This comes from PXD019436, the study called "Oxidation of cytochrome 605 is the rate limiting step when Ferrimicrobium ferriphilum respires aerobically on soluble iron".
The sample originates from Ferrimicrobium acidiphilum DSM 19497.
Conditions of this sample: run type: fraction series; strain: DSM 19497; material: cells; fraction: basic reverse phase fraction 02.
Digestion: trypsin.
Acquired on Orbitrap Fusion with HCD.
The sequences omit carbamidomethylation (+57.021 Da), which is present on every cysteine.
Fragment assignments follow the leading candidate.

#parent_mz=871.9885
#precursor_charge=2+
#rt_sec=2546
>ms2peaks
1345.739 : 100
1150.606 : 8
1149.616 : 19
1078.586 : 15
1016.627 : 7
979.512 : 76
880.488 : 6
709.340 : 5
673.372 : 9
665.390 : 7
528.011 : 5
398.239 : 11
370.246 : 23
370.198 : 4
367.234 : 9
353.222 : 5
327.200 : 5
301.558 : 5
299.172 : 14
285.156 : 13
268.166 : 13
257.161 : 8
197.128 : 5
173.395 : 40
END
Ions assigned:
| m/z | ion |
|---|---|
| 979.512 | y9 |
| 1078.586 | y10 |
| 1149.616 | y11 |
| 1345.739 | y13 |
| 673.372 | y13 2+ |
| 299.172 | b4 |
| 398.239 | b5 |
| 370.246 | a5 |
| 197.128 | int(VP) |
| 268.166 | int(PVA) |
| 285.156 | int(AGGV) |
| 367.234 | int(VPVA) |
Plausible peptides:
#1 LAGGVPVAVPTDLSTAFK - 0.90
Modifications: none; Theoretical neutral mass: 1741.9614 Da; Error: +0.6 ppm; Share of listed intensity explained: 74%; Neutral mass: 1741.962 Da; Residues the ladder does not order: L1-G4, P6-V7, P10-K18